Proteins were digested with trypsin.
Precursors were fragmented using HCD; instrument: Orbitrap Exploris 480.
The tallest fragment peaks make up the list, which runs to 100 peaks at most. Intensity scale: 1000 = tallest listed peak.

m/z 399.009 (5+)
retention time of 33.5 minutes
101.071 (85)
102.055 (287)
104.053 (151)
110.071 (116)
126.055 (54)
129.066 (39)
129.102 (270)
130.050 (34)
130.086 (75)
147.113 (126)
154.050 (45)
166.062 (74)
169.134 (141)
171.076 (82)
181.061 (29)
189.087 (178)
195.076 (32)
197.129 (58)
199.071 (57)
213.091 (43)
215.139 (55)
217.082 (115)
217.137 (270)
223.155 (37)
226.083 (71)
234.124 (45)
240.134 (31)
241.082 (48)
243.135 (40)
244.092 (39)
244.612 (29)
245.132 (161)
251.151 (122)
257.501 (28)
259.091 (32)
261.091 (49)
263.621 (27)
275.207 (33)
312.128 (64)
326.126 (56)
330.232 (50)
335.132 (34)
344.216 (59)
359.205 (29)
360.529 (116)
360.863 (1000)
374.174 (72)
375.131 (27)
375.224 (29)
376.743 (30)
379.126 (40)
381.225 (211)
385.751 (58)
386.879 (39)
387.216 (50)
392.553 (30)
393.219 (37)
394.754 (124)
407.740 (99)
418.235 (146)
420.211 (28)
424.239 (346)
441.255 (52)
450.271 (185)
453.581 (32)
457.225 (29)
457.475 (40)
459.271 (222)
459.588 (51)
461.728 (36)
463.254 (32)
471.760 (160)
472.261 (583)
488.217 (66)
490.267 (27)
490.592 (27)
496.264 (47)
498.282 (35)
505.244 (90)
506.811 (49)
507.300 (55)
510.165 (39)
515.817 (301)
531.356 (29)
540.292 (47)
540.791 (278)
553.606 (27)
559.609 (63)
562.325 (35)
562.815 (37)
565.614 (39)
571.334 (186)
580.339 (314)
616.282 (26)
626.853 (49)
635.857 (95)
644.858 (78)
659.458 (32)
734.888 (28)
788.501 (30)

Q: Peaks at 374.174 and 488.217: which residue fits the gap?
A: Measured gap 114.043 versus residue mass 114.043: a match to asparagine (N).

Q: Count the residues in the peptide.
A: It contains 16 residues.

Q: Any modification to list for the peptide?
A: No, none.

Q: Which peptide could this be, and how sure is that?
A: IMENQSEELEEKQKKK - 0.99

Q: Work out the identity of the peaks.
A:
101.071 → immonium Q
102.055 → immonium E
104.053 → immonium M
129.102 → y1-H2O
130.086 → y1-NH3
147.113 → y1
217.137 → a2
245.132 → b2
275.207 → y2
330.232 → y5 2+
344.216 → y8 3+
374.174 → b3
375.131 → internal MEN
385.751 → y6-H2O 2+
394.754 → y6 2+
450.271 → y7-H2O 2+
459.271 → y7 2+
488.217 → b4
506.811 → y8-H2O 2+
507.300 → y8-NH3 2+
515.817 → y8 2+
531.356 → y4
571.334 → y9-H2O 2+
580.339 → y9 2+
616.282 → b5
635.857 → y10-H2O 2+
644.858 → y10 2+
659.458 → y5
788.501 → y6

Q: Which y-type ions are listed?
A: y1, y2, y4, y5, y6, y7, y8, y9 and y10.

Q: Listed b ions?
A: b2, b3, b4 and b5.

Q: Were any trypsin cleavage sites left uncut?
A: The missed-cleavage count is 3, with no cut after K12, K14 and K15.

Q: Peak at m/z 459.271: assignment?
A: Ion: y7 2+. m/z: 459.271. Corresponds to the last 7 residues (EEKQKKK), charge 2+.